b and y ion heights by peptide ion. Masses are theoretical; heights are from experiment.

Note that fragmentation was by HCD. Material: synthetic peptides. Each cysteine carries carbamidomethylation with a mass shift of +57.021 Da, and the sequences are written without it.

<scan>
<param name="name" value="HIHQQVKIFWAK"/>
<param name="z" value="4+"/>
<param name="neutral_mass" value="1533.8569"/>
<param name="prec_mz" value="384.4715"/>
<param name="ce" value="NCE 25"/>
<x>147.11 194.61 202.62 218.15 251.15 258.64 276.15 291.17 322.67 328.86 332.69 372.20 377.89 383.23 388.21 396.74 404.23 428.91 436.25 439.91 446.28 463.59 466.61 492.79 510.31 516.27 551.30 566.32 574.33 642.86 644.33 659.36 664.38 743.39 792.48 891.55</x>
<y>41.1 60.0 2.1 51.6 30.5 24.2 20.0 4.2 61.0 20.0 6.3 34.7 25.3 10.5 33.7 12.6 87.4 14.7 34.7 25.3 16.8 12.6 15.8 22.1 8.4 11.6 100.0 44.2 11.6 2.1 20.0 8.4 30.5 38.9 9.5 4.2</y>
<ann>"y1" "b3++" "y3++" "y2" "b2" "b4++" "y4++" "b7+++" "b5++" "b8+++" "y5++" "b6++" "b9+++" "y9+++" "b3" "y6++" "y3" "y10+++" "b7++" "b10+++" "y7++" "b11+++" "y11+++" "b8++" "y8++" "b4" "y4" "b9++" "y9++" "y10++" "b5" "b10++" "y5" "b6" "y6" "y7"</ann>
</scan>

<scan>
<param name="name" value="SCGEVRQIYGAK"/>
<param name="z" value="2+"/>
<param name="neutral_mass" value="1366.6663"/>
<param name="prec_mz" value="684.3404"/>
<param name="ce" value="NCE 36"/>
<x>147.11 218.15 248.07 275.17 305.09 409.18 434.13 438.23 467.78 551.32 560.81 640.82 679.38 689.30 817.36 835.48 930.45 934.55 1093.51 1120.61 1150.53 1221.57 1280.64</x>
<y>100.0 47.0 43.0 93.0 20.0 29.0 18.0 57.0 13.0 4.0 13.0 22.0 9.0 35.0 58.0 18.0 64.0 19.0 39.0 59.0 45.0 37.0 3.0</y>
<ann>"y1" "y2" "b2" "y3" "b3" "b7++" "b4" "y4" "y8++" "y5" "y10++" "y11++" "y6" "b6" "b7" "y7" "b8" "y8" "b9" "y10" "b10" "b11" "y11"</ann>
</scan>

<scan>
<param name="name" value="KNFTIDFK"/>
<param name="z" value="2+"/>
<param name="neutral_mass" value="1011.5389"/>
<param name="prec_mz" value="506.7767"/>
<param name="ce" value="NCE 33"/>
<x>147.11 243.15 294.18 390.21 409.21 491.26 522.29 604.35 623.34 719.37 770.41 866.44 884.45</x>
<y>41.4 7.1 100.0 4.0 25.2 5.0 10.1 3.0 18.2 27.3 27.3 3.0 44.4</y>
<ann>"y1" "b2" "y2" "b3" "y3" "b4" "y4" "b5" "y5" "b6" "y6" "b7" "y7"</ann>
</scan>

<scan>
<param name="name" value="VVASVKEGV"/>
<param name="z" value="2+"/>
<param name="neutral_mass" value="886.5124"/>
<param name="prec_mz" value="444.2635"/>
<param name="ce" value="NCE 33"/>
<x>118.09 175.11 199.14 270.18 304.15 357.21 385.72 432.25 531.31 618.35 689.38 770.44 788.45</x>
<y>4.0 2.0 100.0 7.0 4.0 10.0 2.0 92.0 24.0 31.0 76.0 2.0 9.0</y>
<ann>"y1" "y2" "b2" "b3" "y3" "b4" "b8++" "y4" "y5" "y6" "y7" "b8" "y8"</ann>
</scan>

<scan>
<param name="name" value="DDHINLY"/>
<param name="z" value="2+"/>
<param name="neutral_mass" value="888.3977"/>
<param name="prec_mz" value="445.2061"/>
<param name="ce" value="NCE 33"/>
<x>182.08 295.17 298.13 368.12 481.20 595.25 708.33</x>
<y>84.0 6.0 2.0 100.0 52.0 95.0 16.0</y>
<ann>"y1" "y2" "b5++" "b3" "b4" "b5" "b6"</ann>
</scan>

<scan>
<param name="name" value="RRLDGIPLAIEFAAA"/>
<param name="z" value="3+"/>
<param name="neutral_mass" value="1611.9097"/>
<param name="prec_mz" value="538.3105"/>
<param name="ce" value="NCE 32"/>
<x>161.09 232.13 461.29 496.80 541.32 553.35 617.87 691.40 726.92 762.44</x>
<y>11.0 1.0 5.0 30.0 3.0 25.0 100.0 36.0 26.0 3.0</y>
<ann>"y2" "y3" "b8++" "b9++" "b4" "b10++" "b11++" "b12++" "b13++" "b14++"</ann>
</scan>

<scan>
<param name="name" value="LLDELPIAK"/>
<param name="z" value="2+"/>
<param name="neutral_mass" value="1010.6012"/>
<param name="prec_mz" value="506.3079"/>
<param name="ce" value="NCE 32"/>
<x>147.11 218.15 227.18 331.23 342.20 428.29 471.24 541.37 670.41 681.38 785.44 898.52</x>
<y>3.0 16.0 22.0 2.0 5.0 79.0 4.0 16.0 16.0 1.0 100.0 25.0</y>
<ann>"y1" "y2" "b2" "y3" "b3" "y4" "b4" "y5" "y6" "b6" "y7" "y8"</ann>
</scan>

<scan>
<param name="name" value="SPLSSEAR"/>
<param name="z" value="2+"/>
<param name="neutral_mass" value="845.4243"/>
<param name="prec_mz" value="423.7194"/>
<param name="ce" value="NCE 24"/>
<x>175.12 185.09 246.16 298.18 331.68 375.20 380.20 385.21 462.23 549.26 662.35 759.40</x>
<y>2.0 35.0 12.0 15.0 5.0 4.0 75.0 6.0 26.0 100.0 66.0 3.0</y>
<ann>"y1" "b2" "y2" "b3" "y6++" "y3" "y7++" "b4" "y4" "y5" "y6" "y7"</ann>
</scan>

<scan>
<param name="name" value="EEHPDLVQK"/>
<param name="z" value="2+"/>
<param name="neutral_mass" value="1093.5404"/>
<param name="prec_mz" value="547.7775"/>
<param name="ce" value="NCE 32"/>
<x>147.11 259.09 275.17 350.21 374.24 396.15 418.73 483.26 487.32 602.35 608.23 699.40 721.32 820.38 836.46 948.44</x>
<y>23.0 3.0 17.0 3.0 6.0 46.0 54.0 5.0 11.0 5.0 7.0 100.0 19.0 23.0 7.0 7.0</y>
<ann>"y1" "b2" "y2" "y6++" "y3" "b3" "y7++" "y8++" "y4" "y5" "b5" "y6" "b6" "b7" "y7" "b8"</ann>
</scan>

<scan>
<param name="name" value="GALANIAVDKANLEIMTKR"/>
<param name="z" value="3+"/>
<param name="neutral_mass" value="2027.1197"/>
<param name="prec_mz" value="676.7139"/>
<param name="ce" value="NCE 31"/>
<x>129.07 175.12 242.15 303.21 313.19 324.70 389.22 404.26 427.23 445.76 502.78 535.30 538.30 540.31 602.35 611.35 626.36 648.39 659.86 709.40 744.91 777.43 801.46 858.48 890.51 894.00 950.54 1004.56 1024.58 1075.59 1138.62 1203.69 1318.71 1417.78 1488.82</x>
<y>6.0 18.0 60.0 3.0 16.0 4.0 2.0 8.0 9.0 3.0 2.0 19.0 3.0 9.0 16.0 1.0 1.0 19.0 21.0 27.0 100.0 19.0 30.0 49.0 7.0 41.0 6.0 13.0 1.0 15.0 1.0 4.0 6.0 2.0 2.0</y>
<ann>"b2" "y1" "b3" "y2" "b4" "y5++" "y6++" "y3" "b5" "y7++" "y8++" "y4" "y9++" "b6" "y10++" "b7" "b13++" "y5" "y11++" "y12++" "y13++" "y6" "y14++" "y15++" "y7" "y16++" "y17++" "y8" "b11" "y9" "b12" "y10" "y11" "y12" "y13"</ann>
</scan>

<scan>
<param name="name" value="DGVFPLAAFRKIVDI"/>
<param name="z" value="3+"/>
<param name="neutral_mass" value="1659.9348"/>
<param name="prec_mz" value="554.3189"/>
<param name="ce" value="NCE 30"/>
<x>132.10 173.06 247.13 272.12 346.20 419.19 516.81 573.36 621.88 695.42 743.48 744.95 890.55 961.58 1032.62 1145.70 1242.76</x>
<y>2.0 13.0 3.0 37.0 2.0 2.0 6.0 11.0 100.0 82.0 2.0 3.0 3.0 5.0 10.0 5.0 1.0</y>
<ann>"y1" "b2" "y2" "b3" "y3" "b4" "y9++" "y10++" "y11++" "y12++" "y6" "y13++" "y7" "y8" "y9" "y10" "y11"</ann>
</scan>

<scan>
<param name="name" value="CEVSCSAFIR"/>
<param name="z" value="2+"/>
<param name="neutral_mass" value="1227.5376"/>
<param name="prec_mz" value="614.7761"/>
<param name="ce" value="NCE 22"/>
<x>175.12 288.20 290.08 389.15 420.71 435.27 470.24 476.18 506.31 593.34 636.21 723.24 753.37 794.28 840.40 939.47 941.35 1054.43 1068.51</x>
<y>9.0 7.0 72.0 46.0 2.0 10.0 4.0 9.0 7.0 15.0 2.0 2.0 25.0 2.0 100.0 79.0 2.0 3.0 4.0</y>
<ann>"y1" "y2" "b2" "b3" "y7++" "y3" "y8++" "b4" "y4" "y5" "b5" "b6" "y6" "b7" "y7" "y8" "b8" "b9" "y9"</ann>
</scan>

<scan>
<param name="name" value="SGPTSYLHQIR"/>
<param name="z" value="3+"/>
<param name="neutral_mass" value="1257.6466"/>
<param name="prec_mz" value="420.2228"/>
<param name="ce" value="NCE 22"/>
<x>145.06 277.16 415.24 416.26 458.75 509.28 553.32 557.80 586.31 666.40 916.50</x>
<y>25.8 3.2 3.2 9.7 29.0 51.6 9.7 100.0 25.8 3.2 3.2</y>
<ann>"b2" "y4++" "y6++" "y3" "y7++" "y8++" "y4" "y9++" "y10++" "y5" "y7"</ann>
</scan>

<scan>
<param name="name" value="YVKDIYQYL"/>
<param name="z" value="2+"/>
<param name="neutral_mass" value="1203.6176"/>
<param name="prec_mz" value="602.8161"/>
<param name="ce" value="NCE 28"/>
<x>132.10 263.14 295.17 391.71 423.22 455.74 506.26 521.28 537.27 586.29 619.34 782.41 910.47 942.49 1041.56 1073.53</x>
<y>30.0 17.0 100.0 5.0 5.0 27.0 15.0 2.0 6.0 4.0 31.0 37.0 97.0 34.0 5.0 21.0</y>
<ann>"y1" "b2" "y2" "b6++" "y3" "b7++" "b4" "y8++" "b8++" "y4" "b5" "b6" "b7" "y7" "y8" "b8"</ann>
</scan>